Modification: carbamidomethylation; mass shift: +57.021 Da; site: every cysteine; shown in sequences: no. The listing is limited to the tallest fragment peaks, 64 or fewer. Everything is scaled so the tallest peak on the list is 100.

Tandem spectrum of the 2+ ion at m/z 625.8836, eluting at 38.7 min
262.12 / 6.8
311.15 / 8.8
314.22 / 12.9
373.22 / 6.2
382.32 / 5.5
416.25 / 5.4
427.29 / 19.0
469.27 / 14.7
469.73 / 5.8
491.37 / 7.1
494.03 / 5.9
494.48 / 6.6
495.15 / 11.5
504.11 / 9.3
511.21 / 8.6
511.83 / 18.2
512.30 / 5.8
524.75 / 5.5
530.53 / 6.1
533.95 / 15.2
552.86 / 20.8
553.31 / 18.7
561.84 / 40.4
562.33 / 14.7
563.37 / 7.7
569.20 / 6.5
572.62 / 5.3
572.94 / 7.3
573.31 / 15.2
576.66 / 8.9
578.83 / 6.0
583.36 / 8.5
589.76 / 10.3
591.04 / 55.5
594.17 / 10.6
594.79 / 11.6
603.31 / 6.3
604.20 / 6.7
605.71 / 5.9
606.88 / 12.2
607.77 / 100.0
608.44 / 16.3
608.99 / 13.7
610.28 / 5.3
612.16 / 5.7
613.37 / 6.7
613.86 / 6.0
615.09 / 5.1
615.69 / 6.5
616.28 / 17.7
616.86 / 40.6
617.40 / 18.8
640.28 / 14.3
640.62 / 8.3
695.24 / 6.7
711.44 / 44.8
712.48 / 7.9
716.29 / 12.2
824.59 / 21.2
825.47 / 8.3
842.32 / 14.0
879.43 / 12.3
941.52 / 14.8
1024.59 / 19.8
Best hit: ALELIASHLRK
Confidence: 0.99
Other candidates: none
Modified residues: none
Elemental formula: C56H99N17O15
Monoisotopic mass: 1249.7507 Da
Precursor mass error: +1.6 ppm
Share of listed intensity explained: 25%
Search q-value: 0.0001
Measured neutral mass: 1249.753 Da
Identified fragments: 416.25: y3; 553.31: y4; 640.28: y5; 711.44: y6; 824.59: y7; 469.27: y8++; 533.95: y9++; 314.22: b3; 427.29: b4; 616.86: p-H2O++; 712.48: y6 M+1; 825.47: y7 M+1

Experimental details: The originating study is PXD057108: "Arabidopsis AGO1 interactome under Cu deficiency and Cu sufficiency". Species of origin: Arabidopsis thaliana. The study searches for proteins interacting with ARGONAUTE 1 (AGO1) in Arabidopsis seedlings grown under copper deficiency or copper sufficiency. Twin-Strep-tagged AGO1 complexes from independent transgenic lines were affinity purified and identified by tandem MS, with a TST-GFP line as a control for nonspecific binding. Sample conditions: strain: Col-0; material: seedlings; time: 12 days growth; extract: Strep-Tactin affinity purification of TST-AGO1 complexes. Enzymatic digestion was performed using trypsin. MS/MS on Orbitrap Fusion, fragmentation by CID. The fragment scans are low resolution (about ±0.5 m/z).